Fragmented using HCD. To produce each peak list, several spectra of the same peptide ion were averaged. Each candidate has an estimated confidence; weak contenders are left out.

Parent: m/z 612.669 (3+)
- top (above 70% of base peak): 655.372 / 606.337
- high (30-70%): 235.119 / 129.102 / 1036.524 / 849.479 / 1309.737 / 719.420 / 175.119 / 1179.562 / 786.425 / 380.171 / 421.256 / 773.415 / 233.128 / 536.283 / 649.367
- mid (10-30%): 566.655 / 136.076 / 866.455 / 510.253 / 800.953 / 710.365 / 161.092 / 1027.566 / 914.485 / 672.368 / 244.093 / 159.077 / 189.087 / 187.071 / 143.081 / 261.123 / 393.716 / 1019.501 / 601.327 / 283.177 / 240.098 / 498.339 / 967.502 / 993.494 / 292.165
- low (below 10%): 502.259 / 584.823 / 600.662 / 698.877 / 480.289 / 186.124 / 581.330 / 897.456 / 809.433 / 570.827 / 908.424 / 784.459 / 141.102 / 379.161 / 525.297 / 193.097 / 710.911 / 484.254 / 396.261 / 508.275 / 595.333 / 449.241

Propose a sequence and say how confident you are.
HPYKPK[Carboxymethyl]LQHIDFVR
ID confidence: 99%
Other contenders: none close

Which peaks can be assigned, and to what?
b(2) at 235.119, y(1) at 175.119, y(6) at 786.425, b(3)-18 at 380.171, y(3) at 421.256, y(4) at 536.283, y(5) at 649.367, Imm-Y at 136.076, y(8) at 1027.566, y(7) at 914.485, int PYKPK[Carboxymethyl] at 672.368, y(6)^2+ at 393.716, y(7)-17 at 897.456, b(6) at 809.433, int PK[Carboxymethyl]LQ at 525.297, y(11)-18^2+ at 710.911

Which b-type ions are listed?
b2 and b6.

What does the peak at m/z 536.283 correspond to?
The ion observed at m/z 536.283 is y(4). It represents the last 4 residues (DFVR), charge 1+.